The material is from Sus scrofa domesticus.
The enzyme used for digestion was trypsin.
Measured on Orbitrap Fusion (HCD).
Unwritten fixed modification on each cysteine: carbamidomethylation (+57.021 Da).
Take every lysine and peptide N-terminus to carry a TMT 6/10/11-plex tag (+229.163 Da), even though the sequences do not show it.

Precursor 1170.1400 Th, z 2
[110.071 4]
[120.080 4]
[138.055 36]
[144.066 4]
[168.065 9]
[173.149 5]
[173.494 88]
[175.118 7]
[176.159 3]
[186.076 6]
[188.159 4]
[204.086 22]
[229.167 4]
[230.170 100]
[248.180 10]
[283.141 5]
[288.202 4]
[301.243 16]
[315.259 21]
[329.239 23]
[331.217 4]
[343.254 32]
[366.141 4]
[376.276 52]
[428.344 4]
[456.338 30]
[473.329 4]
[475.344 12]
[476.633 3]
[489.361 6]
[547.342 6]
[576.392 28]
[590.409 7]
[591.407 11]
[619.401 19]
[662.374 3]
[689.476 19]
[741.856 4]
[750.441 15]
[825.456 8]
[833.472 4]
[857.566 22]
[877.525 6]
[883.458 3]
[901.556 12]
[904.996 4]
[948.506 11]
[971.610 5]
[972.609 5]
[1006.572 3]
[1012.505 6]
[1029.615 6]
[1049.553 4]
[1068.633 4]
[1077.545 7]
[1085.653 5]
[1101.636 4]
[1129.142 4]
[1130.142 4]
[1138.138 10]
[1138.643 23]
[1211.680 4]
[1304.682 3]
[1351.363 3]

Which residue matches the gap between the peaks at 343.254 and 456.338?
That is a gap of 113.084, so it matches leucine or isoleucine (L/I) (residue mass 113.084).

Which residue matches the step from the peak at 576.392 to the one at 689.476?
Gap: 113.084 | Match: leucine or isoleucine (L/I) | Residue mass: 113.084

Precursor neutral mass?
It comes to 2338.265 Da, via (m/z − 1.00728) × 2.

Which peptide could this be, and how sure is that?
ILYMM[Oxidation]DEINNPALTVK - 98%

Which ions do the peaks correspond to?
intact tag 230.170; int NPA 283.141; a1 315.259; b1 343.254; y1 376.276; a2 428.344; b2 456.338; y2 475.344; y3 576.392; a3 591.407; b3 619.401; y4 689.476; b4 750.441; y6 857.566; b6-CH4SO 948.506; y7 971.610; y7 M+1 972.609; b6 1012.505; y8-NH3 1068.633; b7-CH4SO 1077.545; y8 1085.653; precursor-CH4SO(2+) 1138.138; precursor-CH4SO(2+) M+1 1138.643; b9-CH4SO 1304.682
Probable second peptide in the scan: VPGLGGTGTLEVGAPDVTLK, charge 2, m/z 1170.18; its peaks: y2 489.361; y3 590.409; y6 901.556; y8 1029.615; b11 1211.680